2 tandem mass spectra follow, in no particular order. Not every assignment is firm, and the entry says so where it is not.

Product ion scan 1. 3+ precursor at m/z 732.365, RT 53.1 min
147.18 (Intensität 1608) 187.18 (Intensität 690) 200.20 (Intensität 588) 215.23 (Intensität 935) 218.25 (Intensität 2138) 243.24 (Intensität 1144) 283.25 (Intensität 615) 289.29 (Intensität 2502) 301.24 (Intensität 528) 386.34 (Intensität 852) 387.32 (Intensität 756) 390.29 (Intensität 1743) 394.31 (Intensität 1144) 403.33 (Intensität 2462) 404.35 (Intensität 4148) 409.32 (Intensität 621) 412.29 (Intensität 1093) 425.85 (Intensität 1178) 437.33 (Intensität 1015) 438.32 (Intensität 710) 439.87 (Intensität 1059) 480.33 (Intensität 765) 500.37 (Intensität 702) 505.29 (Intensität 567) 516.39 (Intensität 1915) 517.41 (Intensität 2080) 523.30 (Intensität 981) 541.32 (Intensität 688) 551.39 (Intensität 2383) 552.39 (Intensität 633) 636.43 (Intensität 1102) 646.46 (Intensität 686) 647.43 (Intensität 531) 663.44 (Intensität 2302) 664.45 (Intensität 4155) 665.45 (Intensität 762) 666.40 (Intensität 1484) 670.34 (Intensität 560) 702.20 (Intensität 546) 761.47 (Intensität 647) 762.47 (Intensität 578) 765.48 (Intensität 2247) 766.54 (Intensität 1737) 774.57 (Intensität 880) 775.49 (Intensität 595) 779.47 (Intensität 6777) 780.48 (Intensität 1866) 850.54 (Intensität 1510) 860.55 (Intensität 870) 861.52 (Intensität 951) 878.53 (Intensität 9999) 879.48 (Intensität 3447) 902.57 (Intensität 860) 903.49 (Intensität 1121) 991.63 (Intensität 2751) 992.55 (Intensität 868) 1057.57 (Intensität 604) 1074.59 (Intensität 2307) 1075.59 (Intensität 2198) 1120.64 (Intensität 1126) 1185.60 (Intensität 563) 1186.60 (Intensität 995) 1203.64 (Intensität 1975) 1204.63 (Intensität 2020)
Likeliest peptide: LGEHNIN(-17.03)VLEGNEQFVNSAK
Reliability: 0.35
Fragment assignments: 147.18 y1 | 200.20 y2-18 | 218.25 y2 | 409.32 a4 | 437.33 b4 | 500.37 y5-18 | 523.30 a5 | 551.39 b5 | 552.39 b5 isotope | 636.43 a6 | 646.46 b6-18 | 664.45 b6 | 702.20 b13^2+ | 761.47 b7 | 860.55 b8

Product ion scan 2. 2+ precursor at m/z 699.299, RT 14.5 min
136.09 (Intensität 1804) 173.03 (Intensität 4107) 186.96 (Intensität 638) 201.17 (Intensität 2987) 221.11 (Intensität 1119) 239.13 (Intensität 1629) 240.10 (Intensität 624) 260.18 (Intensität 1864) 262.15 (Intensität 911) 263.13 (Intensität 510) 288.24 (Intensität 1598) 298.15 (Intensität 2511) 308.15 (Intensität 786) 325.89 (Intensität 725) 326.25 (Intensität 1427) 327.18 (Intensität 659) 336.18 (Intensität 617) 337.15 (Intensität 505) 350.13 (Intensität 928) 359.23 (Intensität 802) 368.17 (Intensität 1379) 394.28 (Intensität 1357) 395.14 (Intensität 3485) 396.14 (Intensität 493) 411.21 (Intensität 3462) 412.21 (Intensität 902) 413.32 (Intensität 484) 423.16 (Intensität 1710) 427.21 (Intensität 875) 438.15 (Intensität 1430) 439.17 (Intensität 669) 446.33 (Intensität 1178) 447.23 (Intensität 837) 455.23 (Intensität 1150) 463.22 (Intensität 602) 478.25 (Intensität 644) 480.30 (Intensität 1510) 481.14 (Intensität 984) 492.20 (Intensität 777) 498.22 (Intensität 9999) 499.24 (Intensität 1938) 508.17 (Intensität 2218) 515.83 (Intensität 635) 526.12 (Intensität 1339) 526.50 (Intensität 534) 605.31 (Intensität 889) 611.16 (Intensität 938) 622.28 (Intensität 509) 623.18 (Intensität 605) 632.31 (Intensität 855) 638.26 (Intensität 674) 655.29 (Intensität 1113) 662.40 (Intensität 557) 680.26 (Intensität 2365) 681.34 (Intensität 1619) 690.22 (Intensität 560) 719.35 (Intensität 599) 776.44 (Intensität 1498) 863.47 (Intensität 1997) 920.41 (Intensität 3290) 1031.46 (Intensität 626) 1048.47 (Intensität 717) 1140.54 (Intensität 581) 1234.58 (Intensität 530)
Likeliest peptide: YGQ(+0.98)QGSGSGQ(+0.98)SPSR
Reliability: 0.98
Calculated monoisotopic mass: 1396.5855 Da
Intensity explained: 21%
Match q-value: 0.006
From protein: Hornerin (HRNR, Q86YZ3)
Fragment assignments: 221.11 b2 | 262.15 y2 | 350.13 b3 | 359.23 y3 | 446.33 y4 | 478.25 b4 | 515.83 y11-18^2+ | 605.31 b6-17 | 622.28 b6 | 632.31 y6 | 662.40 b7-17 | 719.35 y7 | 776.44 y8 | 863.47 y9 | 920.41 y10 | 1031.46 y11-17 | 1048.47 y11 | 1234.58 y13

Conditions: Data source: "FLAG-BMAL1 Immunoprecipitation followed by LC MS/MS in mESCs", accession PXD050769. Sample species: Mus musculus. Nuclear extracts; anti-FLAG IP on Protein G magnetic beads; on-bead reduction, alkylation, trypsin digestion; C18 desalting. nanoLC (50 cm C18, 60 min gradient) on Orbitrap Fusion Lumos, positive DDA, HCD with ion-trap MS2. Recorded for this sample: strain: JM8 embryonic stem cells; material: nuclear extract; treatment: anti-FLAG immunoprecipitation; extract: anti-FLAG pull-down, on-bead tryptic digest. Protease: trypsin. Acquired with HCD fragmentation. MS2 resolution: low (0.5 m/z tolerance).